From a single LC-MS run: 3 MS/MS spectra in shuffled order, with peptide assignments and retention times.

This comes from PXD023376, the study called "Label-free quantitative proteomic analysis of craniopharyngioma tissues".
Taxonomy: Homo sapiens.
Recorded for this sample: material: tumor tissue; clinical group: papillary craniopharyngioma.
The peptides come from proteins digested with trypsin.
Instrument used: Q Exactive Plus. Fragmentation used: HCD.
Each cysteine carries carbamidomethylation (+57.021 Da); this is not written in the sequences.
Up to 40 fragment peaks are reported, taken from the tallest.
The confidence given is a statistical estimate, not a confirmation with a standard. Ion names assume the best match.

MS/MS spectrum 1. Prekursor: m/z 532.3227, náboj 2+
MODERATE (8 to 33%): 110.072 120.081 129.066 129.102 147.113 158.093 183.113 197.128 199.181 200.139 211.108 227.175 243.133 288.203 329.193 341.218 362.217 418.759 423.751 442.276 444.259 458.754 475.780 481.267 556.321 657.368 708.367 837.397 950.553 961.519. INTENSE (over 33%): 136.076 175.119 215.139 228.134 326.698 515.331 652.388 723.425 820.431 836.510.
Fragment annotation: 175.12: y1 | 288.20: y2 | 515.33: y4 | 652.39: y5 | 326.70: y5^2 | 723.43: y6 | 362.22: y6^2 | 836.51: y7 | 418.76: y7^2 | 950.55: y8 | 475.78: y8^2 | 228.13: b2 | 341.22: b3 | 158.09: y1-NH3 | 211.11: b2-NH3 | 200.14: a2 | 199.18: IL-CO internal | 227.18: IL internal | 110.07: immonium H
Likeliest peptide: LNLAHNILR 99%
RT (min): 47.3

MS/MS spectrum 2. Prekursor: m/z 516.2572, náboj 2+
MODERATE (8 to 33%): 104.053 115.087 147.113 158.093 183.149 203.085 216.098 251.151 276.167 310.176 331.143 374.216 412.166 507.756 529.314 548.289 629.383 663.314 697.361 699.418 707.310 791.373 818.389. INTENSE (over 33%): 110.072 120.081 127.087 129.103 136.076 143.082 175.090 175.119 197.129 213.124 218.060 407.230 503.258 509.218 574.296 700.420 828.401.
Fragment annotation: 213.12: y2 | 310.18: y3 | 407.23: y4 | 818.39: y8 | 143.08: b2 | 115.09: a2
Likeliest peptide: AAAPGPCPPPP 90%
RT (min): 43.3

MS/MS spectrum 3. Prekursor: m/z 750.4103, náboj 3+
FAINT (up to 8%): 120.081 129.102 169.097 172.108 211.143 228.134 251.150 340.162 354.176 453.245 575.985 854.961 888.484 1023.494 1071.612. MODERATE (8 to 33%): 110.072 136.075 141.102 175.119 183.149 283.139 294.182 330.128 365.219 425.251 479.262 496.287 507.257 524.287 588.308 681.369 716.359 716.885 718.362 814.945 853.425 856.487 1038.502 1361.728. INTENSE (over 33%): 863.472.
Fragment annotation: 175.12: y1 | 588.31: y5 | 716.36: y6 | 853.43: y7 | 1038.50: y9 | 1361.73: y12 | 681.37: y12^2 | 716.89: y13^2 | 814.95: y15^2 | 863.47: y16^2 | 169.10: b2 | 354.18: b4 | 524.29: b6 | 888.48: b10 | 854.96: y16-NH3^2 | 507.26: b6-NH3 | 141.10: a2 | 496.29: a6 | 183.15: LP-CO internal | 211.14: LP internal | 228.13: LN internal | 283.14: PGQ internal | 294.18: PPV internal | 340.16: PGQG internal | 365.22: GLPP internal | 453.25: PGQGL internal | 110.07: immonium H
Likeliest peptide: APGQGLPPVAPILNAHQPSTQR 99%
RT (min): 91.7